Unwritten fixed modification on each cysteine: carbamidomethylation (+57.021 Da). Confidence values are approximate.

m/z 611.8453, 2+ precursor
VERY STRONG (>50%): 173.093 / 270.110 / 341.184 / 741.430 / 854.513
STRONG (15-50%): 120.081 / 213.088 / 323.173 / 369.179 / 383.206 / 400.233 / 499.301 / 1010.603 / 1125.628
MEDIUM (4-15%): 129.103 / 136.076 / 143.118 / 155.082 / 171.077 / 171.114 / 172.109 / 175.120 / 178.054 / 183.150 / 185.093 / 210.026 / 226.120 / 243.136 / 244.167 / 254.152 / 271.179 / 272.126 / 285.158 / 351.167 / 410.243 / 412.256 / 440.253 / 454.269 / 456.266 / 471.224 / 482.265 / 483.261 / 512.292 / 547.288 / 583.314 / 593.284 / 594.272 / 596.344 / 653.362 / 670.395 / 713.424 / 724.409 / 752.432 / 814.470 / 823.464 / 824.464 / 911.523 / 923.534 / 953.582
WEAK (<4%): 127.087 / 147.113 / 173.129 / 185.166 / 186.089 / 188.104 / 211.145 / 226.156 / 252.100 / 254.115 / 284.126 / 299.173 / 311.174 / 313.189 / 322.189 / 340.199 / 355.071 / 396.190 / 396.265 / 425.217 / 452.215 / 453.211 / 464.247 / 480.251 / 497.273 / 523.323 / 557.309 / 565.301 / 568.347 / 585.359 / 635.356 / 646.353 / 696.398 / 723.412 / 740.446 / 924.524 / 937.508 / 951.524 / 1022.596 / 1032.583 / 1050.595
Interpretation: PDGVLELVPQR
Assignment confidence: 99%
Chemical formula: C54H91N15O17 | Monoisotopic mass: 1221.6717 Da | Matched intensity: 57% | Protein match: Basement membrane-specific heparan sulfate proteoglycan core protein (HSPG2, P98160) | Residues: 492-502 | Protein's organism: Homo sapiens | Termini: one end was not made by the enzyme | Residues the ladder does not order: E6-L7, P9-Q10
Interpreted peaks: y(1) +R 175.12 | y(3) +PQ 400.23 | y(4) +V 499.30 | y(6) +EL 741.43 | y(7) +L 854.51 | y(8) +V 953.58 | y(9) +G 1010.60 | y(10) +D 1125.63 | b(2) +PD 213.09 | b(3) +G 270.11 | b(4) +V 369.18 | b(5) +L 482.27 | b(8) +ELV 823.46 | y(3)-NH3 383.21 | y(6)-H2O 723.41 | y(6)-NH3 724.41 | b(3)-H2O 252.10 | b(4)-H2O 351.17 | a(2) 185.09 | a(4) 341.18 | a(5) 454.27 | int PQ 226.12 | int LE 243.14 | int DGV 272.13

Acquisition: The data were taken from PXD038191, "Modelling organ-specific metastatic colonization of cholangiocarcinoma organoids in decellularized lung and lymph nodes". Sample organism: Homo sapiens. Sample details: material: decellularized lung tissue. Proteins were subjected to digestion with trypsin. Run on Orbitrap Fusion Lumos, fragmented with HCD.